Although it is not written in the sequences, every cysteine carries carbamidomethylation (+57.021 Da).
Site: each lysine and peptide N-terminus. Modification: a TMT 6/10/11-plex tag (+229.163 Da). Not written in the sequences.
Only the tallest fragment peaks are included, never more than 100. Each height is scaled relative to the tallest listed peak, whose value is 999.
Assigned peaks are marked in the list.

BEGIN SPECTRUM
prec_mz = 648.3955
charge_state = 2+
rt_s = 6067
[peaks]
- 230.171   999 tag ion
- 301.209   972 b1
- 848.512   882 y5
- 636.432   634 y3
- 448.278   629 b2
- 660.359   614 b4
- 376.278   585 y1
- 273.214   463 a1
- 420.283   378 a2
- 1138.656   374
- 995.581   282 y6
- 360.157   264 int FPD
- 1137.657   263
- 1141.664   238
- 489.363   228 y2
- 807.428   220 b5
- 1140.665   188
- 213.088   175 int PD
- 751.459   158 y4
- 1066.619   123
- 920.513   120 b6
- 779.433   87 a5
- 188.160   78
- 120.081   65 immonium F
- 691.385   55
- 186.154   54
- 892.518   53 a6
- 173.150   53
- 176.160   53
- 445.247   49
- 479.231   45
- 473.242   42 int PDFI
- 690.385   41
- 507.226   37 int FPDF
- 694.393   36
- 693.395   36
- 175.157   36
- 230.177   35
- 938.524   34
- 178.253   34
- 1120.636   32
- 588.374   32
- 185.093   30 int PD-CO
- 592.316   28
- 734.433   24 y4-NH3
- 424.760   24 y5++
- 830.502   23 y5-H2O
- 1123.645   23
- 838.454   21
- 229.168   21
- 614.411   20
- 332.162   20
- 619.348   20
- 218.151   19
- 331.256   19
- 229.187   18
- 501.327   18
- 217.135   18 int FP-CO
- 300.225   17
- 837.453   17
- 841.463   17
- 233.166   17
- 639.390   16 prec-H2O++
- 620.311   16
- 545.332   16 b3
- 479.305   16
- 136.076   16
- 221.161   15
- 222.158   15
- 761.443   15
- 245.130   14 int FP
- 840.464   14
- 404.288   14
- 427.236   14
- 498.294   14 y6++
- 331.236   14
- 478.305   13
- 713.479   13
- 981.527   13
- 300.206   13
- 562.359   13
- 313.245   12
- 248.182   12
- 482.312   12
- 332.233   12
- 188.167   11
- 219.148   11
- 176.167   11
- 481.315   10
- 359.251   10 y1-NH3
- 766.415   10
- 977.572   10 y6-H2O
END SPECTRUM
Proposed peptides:
1. AFPDFIK (99%)
Formula: C58[13C]8H100N10[15N]2O14; Theoretical neutral mass: 1294.7691 Da; Precursor neutral mass: 1294.776 Da; Order not fixed by the main ion series: none

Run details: Species: Desulfitobacterium hafniense DCB-2. Conditions of this sample: strain: DCB-2; material: cells; extract: OFF-Gel peptide fraction; fraction: 06. Digestion protease: trypsin. Acquisition: HCD on Orbitrap Fusion Lumos.